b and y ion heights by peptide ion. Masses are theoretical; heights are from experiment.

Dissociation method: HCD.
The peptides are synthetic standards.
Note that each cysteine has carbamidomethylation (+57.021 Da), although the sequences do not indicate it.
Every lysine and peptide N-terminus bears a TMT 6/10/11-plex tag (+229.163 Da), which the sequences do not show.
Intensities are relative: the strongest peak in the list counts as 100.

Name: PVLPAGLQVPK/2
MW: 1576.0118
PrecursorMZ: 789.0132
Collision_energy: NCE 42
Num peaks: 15
327.223 6 b(1)
376.276 17 y(1)
426.291 88 b(2)
473.328 100 y(2)
539.375 47 b(3)
572.397 8 y(3)
636.428 1 b(4)
700.456 2 y(4)
707.465 4 b(5)
764.487 9 b(6)
870.561 2 y(6)
877.571 6 b(7)
1005.629 7 b(8)
1038.651 5 y(8)
1104.698 2 b(9)

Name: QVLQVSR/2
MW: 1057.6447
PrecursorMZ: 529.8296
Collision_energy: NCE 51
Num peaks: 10
175.119 64 y(1)
262.151 11 y(2)
358.229 100 b(1)
361.219 7 y(3)
457.297 91 b(2)
489.278 4 y(4)
570.381 40 b(3)
602.362 6 y(5)
698.440 13 b(4)
701.430 6 y(6)

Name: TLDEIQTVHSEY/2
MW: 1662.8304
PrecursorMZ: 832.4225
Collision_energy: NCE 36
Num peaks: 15
182.081 3 y(1)
331.218 11 b(1)
398.156 1 y(3)
444.302 11 b(2)
535.215 27 y(4)
559.329 50 b(3)
633.848 10 b(9)(2+)
677.364 7 b(10)(2+)
688.371 100 b(4)
735.331 1 y(6)
741.885 3 b(11)(2+)
801.456 67 b(5)
929.514 45 b(6)
1030.562 40 b(7)
1129.630 17 b(8)

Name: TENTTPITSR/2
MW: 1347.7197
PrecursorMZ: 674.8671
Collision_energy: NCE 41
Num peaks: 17
175.119 64 y(1)
262.151 12 y(2)
331.218 23 b(1)
363.199 13 y(3)
460.260 27 b(2)
476.283 2 y(4)
573.336 34 y(5)
574.303 28 b(3)
674.383 20 y(6)
675.351 100 b(4)
775.431 12 y(7)
776.399 61 b(5)
873.452 4 b(6)
889.474 25 y(8)
986.536 9 b(7)
1018.516 19 y(9)
1087.583 4 b(8)

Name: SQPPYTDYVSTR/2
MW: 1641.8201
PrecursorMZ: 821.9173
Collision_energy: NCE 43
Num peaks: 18
175.119 43 y(1)
276.167 11 y(2)
317.202 100 b(1)
363.199 13 y(3)
445.261 93 b(2)
462.267 8 y(4)
542.314 6 b(3)
625.330 79 y(5)
740.357 8 y(6)
802.430 6 b(5)
841.405 10 y(7)
903.477 2 b(6)
1004.468 5 y(8)
1018.504 19 b(7)
1101.521 14 y(9)
1181.568 9 b(8)
1198.574 18 y(10)
1468.716 2 b(11)

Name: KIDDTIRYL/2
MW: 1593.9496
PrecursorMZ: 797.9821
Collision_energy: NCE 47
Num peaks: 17
132.102 2 y(1)
295.165 12 y(2)
451.266 19 y(3)
465.787 100 b(4)(2+)
516.310 20 b(5)(2+)
564.350 11 y(4)
572.853 6 b(6)(2+)
587.428 28 b(1)
650.903 2 b(7)(2+)
665.398 54 y(5)
700.512 5 b(2)
780.425 30 y(6)
815.539 14 b(3)
895.452 4 y(7)
930.566 25 b(4)
1008.536 3 y(8)
1031.614 3 b(5)

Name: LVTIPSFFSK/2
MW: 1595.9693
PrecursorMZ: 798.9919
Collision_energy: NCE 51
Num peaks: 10
343.254 100 b(1)
376.276 10 y(1)
442.323 59 b(2)
463.308 12 y(2)
543.370 27 b(3)
610.376 4 y(3)
656.454 2 b(4)
757.445 2 y(4)
844.477 2 y(5)
941.529 2 y(6)

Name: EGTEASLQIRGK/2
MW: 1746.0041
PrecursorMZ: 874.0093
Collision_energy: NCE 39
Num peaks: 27
359.213 100 b(1)
376.276 39 y(1)
416.234 33 b(2)
433.297 67 y(2)
517.282 34 b(3)
551.351 32 y(8)(2+)
589.398 23 y(3)
615.872 8 y(9)(2+)
646.325 60 b(4)
657.864 18 b(10)(2+)
686.375 10 b(11)(2+)
694.907 52 y(11)(2+)
702.482 15 y(4)
717.362 40 b(5)
804.394 43 b(6)
830.541 18 y(5)
917.478 23 b(7)
943.625 13 y(6)
1030.657 19 y(7)
1045.536 31 b(8)
1101.694 49 y(8)
1158.620 12 b(9)
1230.737 18 y(9)
1314.721 8 b(10)
1331.784 10 y(10)
1371.743 11 b(11)
1388.806 37 y(11)

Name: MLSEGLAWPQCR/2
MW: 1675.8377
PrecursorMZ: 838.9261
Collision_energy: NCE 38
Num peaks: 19
175.119 37 y(1)
335.150 12 y(2)
361.211 100 b(1)
463.208 4 y(3)
474.295 43 b(2)
560.261 67 y(4)
561.327 21 b(3)
690.369 28 b(4)
746.340 20 y(5)
747.391 47 b(5)
817.377 17 y(6)
860.475 57 b(6)
930.461 8 y(7)
931.512 77 b(7)
987.483 40 y(8)
1116.526 10 y(9)
1117.591 16 b(8)
1203.557 27 y(10)
1316.642 21 y(11)

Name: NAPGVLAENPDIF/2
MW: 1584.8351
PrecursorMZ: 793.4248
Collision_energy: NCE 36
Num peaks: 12
166.086 2 y(1)
279.170 10 y(2)
344.213 15 b(1)
415.250 42 b(2)
491.250 15 y(4)
569.324 22 b(4)
668.393 100 b(5)
781.477 65 b(6)
852.514 37 b(7)
981.557 43 b(8)
1095.600 46 b(9)
1307.679 9 b(11)

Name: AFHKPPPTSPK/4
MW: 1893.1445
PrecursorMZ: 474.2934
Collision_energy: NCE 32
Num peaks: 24
237.168 20 y(2)(2+)
280.684 2 y(3)(2+)
293.171 7 b(3)(2+)
301.207 2 b(1)
314.869 21 b(4)(3+)
347.220 20 b(5)(3+)
376.276 17 y(1)
379.571 2 b(6)(3+)
379.734 2 y(5)(2+)
428.260 12 y(6)(2+)
445.604 2 b(8)(3+)
448.276 8 b(2)
471.800 100 b(4)(2+)
473.328 38 y(2)
476.787 8 y(7)(2+)
520.326 7 b(5)(2+)
560.361 10 y(3)
585.335 4 b(3)
661.408 8 y(4)
667.903 2 b(8)(2+)
711.419 2 b(9)(2+)
758.461 10 y(5)
855.514 4 y(6)
942.593 3 b(4)

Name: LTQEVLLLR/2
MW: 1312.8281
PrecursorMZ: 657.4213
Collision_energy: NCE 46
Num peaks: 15
175.119 77 y(1)
288.203 11 y(2)
343.254 29 b(1)
401.287 8 y(3)
444.302 20 b(2)
514.371 7 y(4)
572.361 33 b(3)
613.440 15 y(5)
701.403 100 b(4)
742.482 4 y(6)
800.472 46 b(5)
870.541 5 y(7)
913.556 15 b(6)
971.588 8 y(8)
1026.640 1 b(7)